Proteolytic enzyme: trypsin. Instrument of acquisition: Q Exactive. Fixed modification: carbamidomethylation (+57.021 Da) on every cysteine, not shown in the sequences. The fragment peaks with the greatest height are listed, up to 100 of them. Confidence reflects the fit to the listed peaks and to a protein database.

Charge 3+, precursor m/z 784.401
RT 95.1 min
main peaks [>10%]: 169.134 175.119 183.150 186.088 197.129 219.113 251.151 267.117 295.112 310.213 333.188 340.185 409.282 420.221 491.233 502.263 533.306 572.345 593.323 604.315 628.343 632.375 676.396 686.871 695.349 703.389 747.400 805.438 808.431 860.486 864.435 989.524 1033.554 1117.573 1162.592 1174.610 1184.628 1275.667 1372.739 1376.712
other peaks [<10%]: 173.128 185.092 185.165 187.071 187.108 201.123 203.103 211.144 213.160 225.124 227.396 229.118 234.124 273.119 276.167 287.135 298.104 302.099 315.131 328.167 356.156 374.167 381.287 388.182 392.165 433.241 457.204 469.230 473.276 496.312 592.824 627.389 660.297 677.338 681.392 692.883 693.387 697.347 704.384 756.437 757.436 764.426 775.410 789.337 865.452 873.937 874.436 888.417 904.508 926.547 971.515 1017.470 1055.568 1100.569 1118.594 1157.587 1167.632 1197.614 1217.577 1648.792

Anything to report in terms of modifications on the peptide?
None to report.

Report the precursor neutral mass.
It is 2350.181 Da, since (m/z − 1.00728) × 3 gives that value.

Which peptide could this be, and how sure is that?
YMPVLVSGQTTGQEIDVLSGTR 0.99

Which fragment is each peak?
y7 at 747.400, y5 at 533.306, y4 at 420.221, internal-PV at 197.129, y8 at 860.486, internal-PV-CO at 169.134, a2 at 267.117, y9 at 989.524, internal-PVL at 310.213, y6 at 632.375, y11 at 1174.610, y3 at 333.188, b6 at 703.389, y12 at 1275.667, y1 at 175.119, b2 at 295.112, internal-PVLV at 409.282, internal-GQ at 186.088, b5 at 604.315, y13 at 1376.712, b4 at 491.233, internal-VL-CO at 185.165, y2 at 276.167, internal-SGQ at 273.119, internal-GQT at 287.135, internal-LS-CO at 173.128, internal-VS at 187.108, internal-GQE at 315.131, internal-LS at 201.123, internal-TT-H2O at 185.092, y17 2+ at 874.436, internal-PVLVS at 496.312, internal-ID at 229.118, y10-NH3 at 1100.569, internal-VL at 213.160, b12-NH3 at 1217.577, y11-NH3 at 1157.587, internal-TT at 203.103, y17-H2O 2+ at 865.452, internal-SGQT at 374.167, y9-H2O at 971.515, b3 at 392.165, internal-MPV at 328.167, internal-GQTT at 388.182

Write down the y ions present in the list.
y1, y2, y3, y4, y5, y6, y7, y8, y9, y11, y12, y13 and y17.

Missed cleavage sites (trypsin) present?
No missed sites.